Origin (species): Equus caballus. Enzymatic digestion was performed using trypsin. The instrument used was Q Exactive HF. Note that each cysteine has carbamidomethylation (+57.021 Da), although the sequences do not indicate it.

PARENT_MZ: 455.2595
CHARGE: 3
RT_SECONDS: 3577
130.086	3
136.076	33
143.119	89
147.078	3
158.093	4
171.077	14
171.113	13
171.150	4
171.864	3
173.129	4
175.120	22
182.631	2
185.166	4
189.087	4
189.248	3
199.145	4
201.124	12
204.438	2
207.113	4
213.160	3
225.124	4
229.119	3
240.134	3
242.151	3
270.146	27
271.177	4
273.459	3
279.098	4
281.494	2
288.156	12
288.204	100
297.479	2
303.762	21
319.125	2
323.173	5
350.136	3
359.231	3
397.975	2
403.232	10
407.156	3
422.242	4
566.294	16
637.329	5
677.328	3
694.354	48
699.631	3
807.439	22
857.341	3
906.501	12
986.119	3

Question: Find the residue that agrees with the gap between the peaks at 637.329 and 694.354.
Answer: The distance between the peaks is 57.025, which fits the residue mass of glycine (G), 57.021.

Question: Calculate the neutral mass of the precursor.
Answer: Result 1362.757 Da; calc: (m/z − 1.00728) × 3.

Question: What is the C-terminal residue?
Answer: R, arginine.

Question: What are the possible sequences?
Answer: GISTVVLGAYDLR
Confidence: high, 99%
Close rivals: none found

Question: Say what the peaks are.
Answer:
ion	m/z
immonium Y	136.08
a2	143.12
y1-NH3	158.09
int. ST-H2O	171.08
b2	171.11
int. VV-CO	171.15
int. IS-CO	173.13
y1	175.12
int. VL-CO	185.17
int. ST	189.09
int. VV	199.15
int. IS	201.12
int. VL	213.16
int. DL	229.12
b3-H2O	240.13
int. LGA	242.15
int. STV-H2O	270.15
y2-NH3	271.18
int. YD	279.10
int. STV	288.16
y2	288.20
int. AYD	350.14
y3	403.23
int. GAYD	407.16
y4	566.29
y5	637.33
y6-NH3	677.33
y6	694.35
y7	807.44
y8	906.50

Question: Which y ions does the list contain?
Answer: y1, y2, y3, y4, y5, y6, y7 and y8.